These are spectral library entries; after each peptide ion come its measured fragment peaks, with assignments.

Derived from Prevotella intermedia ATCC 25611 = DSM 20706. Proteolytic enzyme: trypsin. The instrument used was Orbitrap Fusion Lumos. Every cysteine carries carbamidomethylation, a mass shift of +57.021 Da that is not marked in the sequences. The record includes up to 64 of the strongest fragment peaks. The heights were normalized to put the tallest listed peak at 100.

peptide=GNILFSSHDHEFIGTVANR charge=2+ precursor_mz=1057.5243
110.071 8 imm. H
120.081 9 imm. F
129.102 26
147.113 15
172.071 46 b2
175.119 29 y1
178.246 10
227.175 6 internal IL
240.134 10
246.181 13
253.093 8 internal HD
257.161 29 a3
272.136 8 y2-NH3
285.156 100 b3
285.172 7
289.163 7 y2
345.249 7
360.200 17 y3
387.203 10
398.241 22 b4
459.268 6 y4
500.287 8
560.318 8 y5
617.338 41 y6
690.365 10
698.340 15 y12²⁺
730.421 21 y7
741.859 13 y13²⁺
776.862 6 y14-NH3²⁺
785.877 17
828.435 9
840.328 7
858.910 21 y15²⁺
877.490 42 y8
907.440 7
915.449 21 y16²⁺
971.458 14 b9
972.000 6 y17²⁺
986.561 7
1006.533 29 y9
1013.582 42
1016.969 6
1017.479 10
1036.529 9
1040.583 8
1048.517 13 parent-H2O²⁺
1049.020 21 parent-NH3²⁺
1108.526 9 b10
1126.565 8 y10-NH3
1143.592 99 y10
1222.591 10
1237.561 9 b11
1258.618 49 y11
1293.641 8
1384.634 9 b12
1395.681 25 y12
1482.704 21 y13
1494.714 6
1497.711 8 b13
1552.713 7 y14-NH3
1565.753 13
1569.740 44 y14
1716.809 26 y15
1785.832 8
Match probability: 99%

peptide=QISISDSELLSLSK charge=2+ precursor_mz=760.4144
101.071 6 a1
110.071 8
120.081 10
129.066 13
129.102 18 y1-H2O
130.086 5 y1-NH3
136.076 11
147.113 10 y1
155.118 8
169.133 7
173.128 24 internal IS-CO
196.144 31
197.128 37
201.123 14 internal IS
214.155 100 a2
216.134 5 y2-H2O
224.139 14 b2-H2O
225.123 9 b2-NH3
234.145 22 y2
242.150 24 b2
288.156 5 internal SIS
294.145 6
311.172 23 b3-H2O
312.155 16 b3-NH3
329.182 11 b3
330.166 6 internal SEL
347.229 13 y3
379.234 11
397.245 8
406.245 5
407.229 7
424.255 6 b4-H2O
425.240 7 b4-NH3
434.261 40 y4
512.272 9 b5-NH3
514.215 7
532.225 11
547.345 20 y5
583.237 5
601.247 14
619.258 7
627.300 8 b6-NH3
645.309 9
660.429 13 y6
696.321 5
714.331 19 b7-NH3
732.341 10
751.409 36 parent-H2O²⁺
789.472 6 y7
827.414 7
842.389 8 b8-H2O
845.424 5
876.503 20 y8
914.445 6
955.472 11 b9-H2O
991.529 21 y9
1060.552 8 y10-H2O
1068.553 6 b10-H2O
1078.561 79 y10
1137.579 6
1155.588 5 b11-H2O
1191.645 13 y11
1260.668 5 y12-H2O
1278.677 62 y12
Match probability: 99%

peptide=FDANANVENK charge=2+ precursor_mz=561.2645
84.080 7 imm. K-NH3
86.096 7
110.071 6
120.081 100 imm. F
129.102 44 y1-H2O
130.086 6 y1-NH3
136.076 7
141.066 3
147.113 12 y1
159.076 4
175.119 6
186.087 12 internal AN
186.124 11 internal NV-CO
191.118 7
209.092 3
214.118 5 internal NV
217.097 24
226.118 9
235.107 40 a2
235.119 4
244.129 6 y2-NH3
257.124 3 internal ANA
261.156 25 y2
263.103 52 b2
281.197 5
299.208 3
301.114 4 internal DAN
334.139 6 b3
337.151 3
343.161 3 internal NVE
371.168 3 internal ANAN
372.151 3 internal DANA
372.187 14 y3-H2O
390.198 16 y3
399.198 3 internal NANV
403.160 6
431.156 3 b4-NH3
448.183 3 b4
470.235 3
489.266 10 y4
530.780 6
535.264 3
553.790 3
563.286 4
568.233 3
586.281 4 y5-NH3
595.307 3
599.261 4
603.309 14 y5
650.288 3
674.346 22 y6
714.289 8
763.372 8
771.364 5 y7-NH3
788.388 16 y7
799.355 3
827.371 6
842.397 4 y8-NH3
859.424 28 y8
876.454 10
878.467 5
940.450 7
957.423 5
974.449 18 y9
Match probability: 99%

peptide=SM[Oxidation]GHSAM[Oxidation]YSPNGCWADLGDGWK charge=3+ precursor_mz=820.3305
110.071 26 imm. H
120.081 46
127.086 10
129.102 87 y1-H2O
130.065 11
130.086 25 y1-NH3
133.043 11 imm. C(cam)
136.075 100 imm. Y
147.112 44 y1
159.092 46 imm. W
169.096 11
169.133 13
175.087 12
175.119 19
178.242 44
186.124 12
187.144 16
196.304 11
197.128 18
201.123 14
211.143 11
212.102 29 internal PN
231.080 11
245.129 14
260.196 11
269.125 34 internal PNG
274.122 11
276.171 16
328.115 14
368.132 10
384.133 13
390.214 30 y3
429.156 31 b4
506.309 24
562.263 32 y5
570.717 10
587.224 24 b6
648.261 11
670.259 11 b7-CH4SO
675.346 32 y6
734.261 29 b7
738.322 19 y13²⁺
740.356 12
788.404 33
790.375 60 y7
798.398 13
811.397 25
833.324 23 b8-CH4SO
861.411 59 y8
897.323 15 b8
902.349 22
913.947 12
920.355 24 b9-CH4SO
933.480 99
939.471 11
966.344 16 b9-H2O
984.353 39 b9
1017.028 11
1047.492 51 y9
1264.545 33 y11
1265.527 11
1475.628 15 y13
1476.642 16 y13 13C
1838.207 13
Match probability: 99%

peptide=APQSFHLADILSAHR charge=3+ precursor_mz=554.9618
101.070 10 imm. Q
110.071 21 imm. H
120.080 26 imm. F
129.101 22
136.075 17
141.101 26 a2
142.122 11
147.112 12
169.096 17 b2
175.118 31 y1
187.143 44
199.070 16
215.138 29
216.097 42 internal QS
217.133 13
226.082 15
226.118 11 internal PQ
244.092 16
245.128 12
251.150 9 internal HL
254.149 16
272.160 13
283.143 9
294.181 20
299.141 19
312.177 12 y2
355.683 13
357.249 10
383.214 17 y3
391.203 14 b7²⁺
433.741 52
448.716 44
450.270 9
470.246 100 y4
484.235 15 b9²⁺
509.271 25
531.283 27 y14³⁺
566.814 20 y10²⁺
583.330 69 y5
596.340 10
597.278 17 internal PQSFH
622.355 43
668.315 20 b6
671.315 10
683.865 18 y12²⁺
696.414 28 y6
723.403 39
736.397 9
738.889 15 y13-H2O²⁺
739.384 36 y13-NH3²⁺
747.893 16 y13²⁺
769.424 28
780.461 11
796.420 15 y14²⁺
799.373 10
811.442 44 y7
866.476 95
882.479 62 y8
893.508 80
896.425 12
967.462 22 b9
994.556 39
995.560 48 y9
1009.511 10
Match probability: 99%